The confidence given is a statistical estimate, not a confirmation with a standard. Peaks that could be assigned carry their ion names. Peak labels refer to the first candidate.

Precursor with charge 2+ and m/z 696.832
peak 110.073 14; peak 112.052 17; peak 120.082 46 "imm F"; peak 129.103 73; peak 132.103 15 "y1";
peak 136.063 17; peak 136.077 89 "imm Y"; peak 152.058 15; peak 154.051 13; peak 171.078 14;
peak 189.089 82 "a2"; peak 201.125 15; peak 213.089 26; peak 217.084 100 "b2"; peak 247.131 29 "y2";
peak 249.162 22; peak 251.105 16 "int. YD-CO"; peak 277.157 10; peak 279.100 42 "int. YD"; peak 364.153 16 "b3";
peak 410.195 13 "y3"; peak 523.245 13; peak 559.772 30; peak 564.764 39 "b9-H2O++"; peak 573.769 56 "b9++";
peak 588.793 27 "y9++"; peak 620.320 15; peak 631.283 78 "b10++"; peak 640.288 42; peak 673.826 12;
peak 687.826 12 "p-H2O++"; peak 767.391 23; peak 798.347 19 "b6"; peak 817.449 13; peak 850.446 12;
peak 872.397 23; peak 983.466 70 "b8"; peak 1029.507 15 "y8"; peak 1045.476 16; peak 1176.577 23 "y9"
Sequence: SEFYRDGKYDL (firm, 99%)
Elemental formula: C63H89N15O21; Monoisotopic mass: 1391.6357 Da; Explained intensity: 64%; Backbone bonds with an ion: 6 of 10; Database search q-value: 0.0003; Protein match: Gamma-enolase (ENO2, P09104); Protein positions: 249-259; Organism: Homo sapiens

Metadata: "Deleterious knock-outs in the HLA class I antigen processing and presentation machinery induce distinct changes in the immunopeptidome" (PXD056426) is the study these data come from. The material is from Homo sapiens. Sample details: strain: HAP1; material: cultured cells; extract: HLA class I immunopeptides (W6/32 immunoprecipitation). No protease digestion was performed before the peptides were measured. Note that the data were acquired on Q Exactive HF with HCD fragmentation.